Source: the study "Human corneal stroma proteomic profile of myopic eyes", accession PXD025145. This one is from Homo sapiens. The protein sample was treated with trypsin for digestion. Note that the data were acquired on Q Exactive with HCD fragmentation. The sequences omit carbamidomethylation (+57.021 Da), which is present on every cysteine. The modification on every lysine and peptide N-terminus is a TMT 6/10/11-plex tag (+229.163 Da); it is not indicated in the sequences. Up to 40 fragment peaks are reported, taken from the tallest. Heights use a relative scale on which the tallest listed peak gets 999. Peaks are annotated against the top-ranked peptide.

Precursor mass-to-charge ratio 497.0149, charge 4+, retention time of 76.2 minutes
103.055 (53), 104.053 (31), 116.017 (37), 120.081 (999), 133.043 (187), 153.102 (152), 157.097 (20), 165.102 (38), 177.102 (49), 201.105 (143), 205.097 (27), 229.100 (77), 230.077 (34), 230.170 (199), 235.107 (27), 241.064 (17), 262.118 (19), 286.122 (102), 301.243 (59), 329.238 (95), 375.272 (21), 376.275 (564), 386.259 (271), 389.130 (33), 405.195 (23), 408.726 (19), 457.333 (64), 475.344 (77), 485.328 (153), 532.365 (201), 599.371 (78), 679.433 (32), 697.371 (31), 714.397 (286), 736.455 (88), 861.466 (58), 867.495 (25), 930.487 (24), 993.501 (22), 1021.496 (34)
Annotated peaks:
| m/z | ion |
|---|---|
| 376.28 | y_1 +K |
| 475.34 | y_2 +V |
| 532.37 | y_3 +G |
| 679.43 | y_4 +F |
| 736.46 | y_5 +G |
| 867.50 | y_6 +M |
| 329.24 | b_1 +V |
| 386.26 | b_2 +G |
| 485.33 | b_3 +V |
| 599.37 | b_4 +N |
| 714.40 | b_5 +D |
| 861.47 | b_6 +F |
| 1021.50 | b_7 +C |
| 697.37 | b_5-NH3 |
| 301.24 | a_1 |
| 457.33 | a_3 |
| 993.50 | a_7 |
| 157.10 | GV internal |
| 177.10 | GF-CO internal |
| 201.11 | PM-CO internal |
| 205.10 | GF internal |
| 229.10 | PM internal |
| 230.08 | ND internal |
| 262.12 | GFG internal |
| 286.12 | PMG internal |
| 389.13 | CPM internal |
| 104.05 | imm. M |
| 120.08 | imm. F |
| 133.04 | imm. C(cam) |
| 230.17 | intact tag |
Proposed sequence: VGVNDFCPMGFGVK
Est. probability: 0.99
Other possibilities: none found
Elemental formula: C84[13C]8H143N19[15N]2O23S2
Precursor mass error: -0.6 ppm
Taxon: Homo sapiens
Residues whose order the peaks leave open: none